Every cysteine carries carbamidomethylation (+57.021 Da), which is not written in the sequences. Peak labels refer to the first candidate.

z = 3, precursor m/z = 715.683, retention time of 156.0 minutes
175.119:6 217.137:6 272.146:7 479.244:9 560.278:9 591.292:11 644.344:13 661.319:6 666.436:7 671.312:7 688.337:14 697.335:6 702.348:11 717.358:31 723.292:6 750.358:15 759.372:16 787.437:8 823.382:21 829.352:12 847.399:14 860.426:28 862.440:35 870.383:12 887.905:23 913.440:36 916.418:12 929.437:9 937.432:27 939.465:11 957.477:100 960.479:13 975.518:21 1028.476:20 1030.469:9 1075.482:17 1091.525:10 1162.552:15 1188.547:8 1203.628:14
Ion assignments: 175.119 y1; 479.244 y8^2; 560.278 y4; 671.312 y5-NH3; 688.337 y5; 750.358 y12-H2O^2; 759.372 y6; 823.382 y14^2; 860.426 y7; 887.905 y15^2; 937.432 y16^2; 939.465 y8-H2O; 957.477 y8; 1075.482 b10; 1188.547 b11
Suggested sequence: GTLVEGADFYLPTAQEQQR with a sodium ion in place of a proton (+21.982 Da); the site is not settled
Estimated probability: 90%
From protein: Cytochrome C1, putative (BN1205_005450, A0A125YTU4) | Protein positions: 86-104 | Protein's organism: Toxoplasma gondii

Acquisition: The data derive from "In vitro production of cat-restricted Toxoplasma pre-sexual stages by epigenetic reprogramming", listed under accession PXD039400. The study covers Homo sapiens and Toxoplasma gondii RH. Infected human fibroblasts were lysed in cell lysis buffer. Proteins were stacked on a NuPAGE gel and digested in-gel with trypsin. NanoLC-MS/MS used a 200 cm µPAC column, a 360-min gradient and a Q Exactive HF. Conditions of this sample: strain: RH AP2XII-1 mAID / AP2XI-2 mAID; material: infected human foreskin fibroblast cells; genotype: AP2XII-1 and AP2XI-2 conditional double knockdown (auxin-inducible degron); treatment: indole-3-acetic acid (AP2 depletion); time: 48 h; medium: DMEM with 10% fetal bovine serum. Digestion: trypsin. The instrument in this experiment was Q Exactive HF.